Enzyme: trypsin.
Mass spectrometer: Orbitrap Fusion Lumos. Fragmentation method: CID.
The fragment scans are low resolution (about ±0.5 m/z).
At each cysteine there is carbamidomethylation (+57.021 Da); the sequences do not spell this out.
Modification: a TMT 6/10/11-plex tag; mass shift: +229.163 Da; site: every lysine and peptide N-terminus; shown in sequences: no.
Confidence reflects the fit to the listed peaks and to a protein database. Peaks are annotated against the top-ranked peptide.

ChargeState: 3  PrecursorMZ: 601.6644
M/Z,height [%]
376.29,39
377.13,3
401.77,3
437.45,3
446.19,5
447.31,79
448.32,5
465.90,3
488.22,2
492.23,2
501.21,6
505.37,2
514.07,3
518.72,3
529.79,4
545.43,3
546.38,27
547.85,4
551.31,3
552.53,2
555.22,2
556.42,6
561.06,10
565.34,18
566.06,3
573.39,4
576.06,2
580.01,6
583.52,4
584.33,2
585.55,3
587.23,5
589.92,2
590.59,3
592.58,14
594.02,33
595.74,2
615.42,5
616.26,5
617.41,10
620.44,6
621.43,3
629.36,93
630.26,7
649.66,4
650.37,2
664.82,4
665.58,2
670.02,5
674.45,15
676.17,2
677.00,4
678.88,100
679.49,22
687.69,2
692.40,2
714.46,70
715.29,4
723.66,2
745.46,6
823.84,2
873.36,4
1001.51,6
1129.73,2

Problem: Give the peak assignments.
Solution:
| m/z | ion |
|---|---|
| 376.29 | y1 |
| 377.13 | y1+i |
| 401.77 | y6²⁺ |
| 447.31 | y2 |
| 448.32 | y2+i |
| 465.90 | y7²⁺ |
| 501.21 | b6²⁺ |
| 529.79 | y8²⁺ |
| 546.38 | y3 |
| 565.34 | b7²⁺ |
| 594.02 | b8²⁺ |
| 617.41 | y4 |
| 629.36 | b9²⁺ |
| 674.45 | y5 |
| 678.88 | b10²⁺ |
| 714.46 | b11²⁺ |
| 745.46 | b4 |
| 873.36 | b5 |
| 1001.51 | b6 |

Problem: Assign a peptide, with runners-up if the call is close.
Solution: EAWEQQQGAVAK [0.99]

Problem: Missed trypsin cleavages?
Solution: No, none.

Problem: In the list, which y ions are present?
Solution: y1, y2, y3, y4, y5, y6, y7 and y8.

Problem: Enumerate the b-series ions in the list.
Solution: b4, b5, b6, b7, b8, b9, b10 and b11.